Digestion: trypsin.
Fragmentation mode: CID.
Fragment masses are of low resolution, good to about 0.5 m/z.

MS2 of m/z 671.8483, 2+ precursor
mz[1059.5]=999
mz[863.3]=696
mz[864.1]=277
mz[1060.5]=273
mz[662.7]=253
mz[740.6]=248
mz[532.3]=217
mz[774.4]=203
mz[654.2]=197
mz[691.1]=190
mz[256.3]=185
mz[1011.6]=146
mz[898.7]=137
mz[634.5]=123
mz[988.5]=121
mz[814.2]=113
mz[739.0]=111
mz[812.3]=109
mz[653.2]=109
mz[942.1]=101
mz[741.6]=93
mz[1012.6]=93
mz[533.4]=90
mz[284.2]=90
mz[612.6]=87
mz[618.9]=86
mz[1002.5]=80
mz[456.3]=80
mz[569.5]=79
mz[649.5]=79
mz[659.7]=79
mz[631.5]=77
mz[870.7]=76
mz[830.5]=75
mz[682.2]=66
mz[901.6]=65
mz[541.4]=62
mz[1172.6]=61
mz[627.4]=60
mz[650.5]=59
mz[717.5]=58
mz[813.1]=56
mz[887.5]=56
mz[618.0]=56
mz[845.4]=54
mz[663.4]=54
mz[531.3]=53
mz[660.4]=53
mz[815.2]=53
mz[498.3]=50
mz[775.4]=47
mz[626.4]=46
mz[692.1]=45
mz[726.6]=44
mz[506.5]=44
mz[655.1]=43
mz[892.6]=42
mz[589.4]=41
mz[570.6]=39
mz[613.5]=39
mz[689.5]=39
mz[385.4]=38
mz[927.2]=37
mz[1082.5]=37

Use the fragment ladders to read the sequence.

The precursor ion at m/z 671.8483 carries charge 2+, so its neutral mass is 1341.682 Da.

Beginning at water plus a proton (19.018), read the y ions from the C-terminus:
y? 498.3: +479.3 = a stretch that the mass alone does not identify
y? 627.4: +129.1 = E
y? 774.4: +147.0 = F
y? 887.5: +113.1 = L/I
y? 1002.5: +115.0 = D
y? 1059.5: +57.0 = G
y? 1172.6: +113.1 = L/I
Step from the final y ion to the whole peptide (MH+): 170.1 = L/I with the terminal +57.02

Take a proton (1.007) as the start and read the b series from the N-terminus:
b2 284.2: +283.2 = tentatively P + W, order unknown
b4 456.3: +172.1 = tentatively A + T, or D + G, order unknown
b5 569.5: +113.2 = L/I
b7 845.4: +275.9 = tentatively E + F, or E + M(+15.99), or L/I + Y, order unknown
Gap from the last b ion to MH+ - H2O: 479.3 = a stretch that the mass alone does not identify

Together the steps give [Carbamidomethyl]-LLGDLFE<gap 479.3>, with each open stretch written as its mass. L is written for L/I.

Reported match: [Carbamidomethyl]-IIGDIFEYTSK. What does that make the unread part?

Gap 479.3 -> YTSK (479.238)
Whole peptide: calculated 1341.682 Da, measured 1341.682.

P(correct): 0.85
What each peak is: 1059.5 -> y(9); 1060.5 -> y(9)+i; 662.7 -> precursor-H2O^2; 774.4 -> y(6); 256.3 -> a(2); 284.2 -> b(2); 1002.5 -> y(8); 456.3 -> b(4); 569.5 -> b(5); 541.4 -> a(5); 1172.6 -> y(10); 627.4 -> y(5); 887.5 -> y(7); 845.4 -> b(7); 498.3 -> y(4); 775.4 -> y(6)+i; 570.6 -> b(5)+i